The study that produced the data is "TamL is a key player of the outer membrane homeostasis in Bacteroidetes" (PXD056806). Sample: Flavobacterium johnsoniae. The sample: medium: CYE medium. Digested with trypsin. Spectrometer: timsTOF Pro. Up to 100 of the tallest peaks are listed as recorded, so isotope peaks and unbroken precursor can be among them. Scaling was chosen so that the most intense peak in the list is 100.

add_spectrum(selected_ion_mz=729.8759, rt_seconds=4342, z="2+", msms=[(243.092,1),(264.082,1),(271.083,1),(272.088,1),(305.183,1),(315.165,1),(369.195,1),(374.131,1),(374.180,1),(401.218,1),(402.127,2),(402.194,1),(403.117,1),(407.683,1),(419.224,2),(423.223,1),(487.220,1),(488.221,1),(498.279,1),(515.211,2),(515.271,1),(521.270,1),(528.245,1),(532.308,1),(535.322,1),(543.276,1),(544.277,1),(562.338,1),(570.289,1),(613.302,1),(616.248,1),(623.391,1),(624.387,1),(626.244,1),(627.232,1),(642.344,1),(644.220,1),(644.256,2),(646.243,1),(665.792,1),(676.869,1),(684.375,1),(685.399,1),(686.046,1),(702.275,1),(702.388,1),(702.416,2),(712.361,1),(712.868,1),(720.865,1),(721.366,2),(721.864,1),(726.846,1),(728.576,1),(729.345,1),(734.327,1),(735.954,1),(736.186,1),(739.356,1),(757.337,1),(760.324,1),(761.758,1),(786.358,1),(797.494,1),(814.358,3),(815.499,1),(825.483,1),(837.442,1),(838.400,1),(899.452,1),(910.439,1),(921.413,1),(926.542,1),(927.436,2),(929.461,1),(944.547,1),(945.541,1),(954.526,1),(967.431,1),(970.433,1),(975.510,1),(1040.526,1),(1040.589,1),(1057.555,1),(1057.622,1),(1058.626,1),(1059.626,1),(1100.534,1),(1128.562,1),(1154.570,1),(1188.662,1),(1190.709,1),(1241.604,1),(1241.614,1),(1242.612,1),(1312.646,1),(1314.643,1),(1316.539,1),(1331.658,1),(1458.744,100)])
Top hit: QC(cam)MIE(-h2o)LGILNSAK
Assignment confidence: 0.35
Identified fragments: 271.083 b(2)-H2O, 305.183 y(3), 401.218 y(4)-H2O, 402.127 b(3)-H2O, 402.194 y(4)-NH3, 419.224 y(4), 515.211 b(4)-H2O, 532.308 y(5), 626.244 b(5)-H2O, 627.232 b(5)-NH3, 644.256 b(5), 702.416 y(7), 720.865 p-H2O²⁺, 721.366 p-NH3²⁺, 721.864 p-NH3²⁺+i, 729.345 a(6), 757.337 b(6), 786.358 a(7), 797.494 y(8)-H2O, 814.358 b(7), 815.499 y(8), 899.452 a(8), 927.436 b(8), 1040.526 b(9), 1154.570 b(10), 1241.604 b(11), 1242.612 b(11)+i, 1312.646 b(12), 1458.744 p